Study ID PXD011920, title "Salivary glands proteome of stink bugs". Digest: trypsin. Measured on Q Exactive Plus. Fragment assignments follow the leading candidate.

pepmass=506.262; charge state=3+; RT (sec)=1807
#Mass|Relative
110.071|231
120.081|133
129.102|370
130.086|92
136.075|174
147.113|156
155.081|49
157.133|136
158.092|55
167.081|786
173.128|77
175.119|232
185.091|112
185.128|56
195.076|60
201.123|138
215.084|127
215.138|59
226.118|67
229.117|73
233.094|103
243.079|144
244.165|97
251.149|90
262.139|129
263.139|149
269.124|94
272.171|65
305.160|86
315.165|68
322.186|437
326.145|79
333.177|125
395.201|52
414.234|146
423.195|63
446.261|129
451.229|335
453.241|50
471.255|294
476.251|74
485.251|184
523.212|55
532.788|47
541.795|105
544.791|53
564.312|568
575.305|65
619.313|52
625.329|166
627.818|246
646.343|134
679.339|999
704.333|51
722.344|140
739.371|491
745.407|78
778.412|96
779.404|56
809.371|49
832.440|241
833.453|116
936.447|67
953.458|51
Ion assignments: 175.119 (y1), 322.186 (y2), 451.229 (y3), 226.118 (y3^2), 564.312 (y4), 679.339 (y5), 778.412 (y6), 315.165 (b3), 414.234 (b4), 471.255 (b5), 625.329 (b7), 739.371 (b8), 953.458 (b10), 158.092 (y1-NH3), 305.160 (y2-NH3), 453.241 (b5-H2O), 722.344 (b8-NH3), 936.447 (b10-NH3), 155.081 (int(GP)), 201.123 (int(DL-CO)), 229.117 (int(DL)), 269.124 (int(PGN)), 326.145 (int(GPGN)), 120.081 (immonium F)
Leading candidate: KADVGPGNVDLEFR - 99%
Modified residues: none
Formula: C66H105N19O22
Theoretical neutral mass: 1515.7682 Da
Share of listed intensity explained: 49%
Cleavages seen: 10 of 13
Observed mass: 1515.764 Da
Residues whose order the peaks leave open: K1-D3, P6-G7